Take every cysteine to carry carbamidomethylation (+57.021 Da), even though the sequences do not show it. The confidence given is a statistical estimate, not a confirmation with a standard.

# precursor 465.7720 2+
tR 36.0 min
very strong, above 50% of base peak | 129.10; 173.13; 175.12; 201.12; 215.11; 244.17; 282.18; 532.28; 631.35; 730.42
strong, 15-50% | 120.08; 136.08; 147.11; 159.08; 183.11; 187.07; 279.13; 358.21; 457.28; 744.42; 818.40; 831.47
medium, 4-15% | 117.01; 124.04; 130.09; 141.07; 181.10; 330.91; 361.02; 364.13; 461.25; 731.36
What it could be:
#1 VTVVATQGR (99%)
Precursor mass error: +0.0 ppm
Explained intensity: 50%
Backbone bonds with an ion: 6 of 8
Order not fixed by the main ion series: T6-G8
Peak assignments: 532.28 [y5], 631.35 [y6], 730.42 [y7], 175.12 [y1], 173.13 [a2], 282.18 [b3-H2O], 201.12 [b2], 183.11 [b2-H2O], 831.47 [y8], 461.25 [y4]

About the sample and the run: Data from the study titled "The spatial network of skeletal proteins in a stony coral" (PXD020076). Origin (species): Stylophora pistillata. The study maps spatial protein–protein interactions among the organic matrix proteins embedded in the skeleton of the stony coral Stylophora pistillata. Cleaned, powdered skeleton was chemically cross-linked with BS3, then decalcified in EDTA, giving EDTA-soluble and EDTA-insoluble protein fractions. Cross-linked peptides were identified by tandem mass spectrometry to build interaction networks. The sample: material: skeleton (cleaned skeletal powder); treatment: BS3 cross-linking; extract: EDTA-soluble skeletal organic matrix. Digestion: trypsin. Acquisition was done on Q Exactive HF.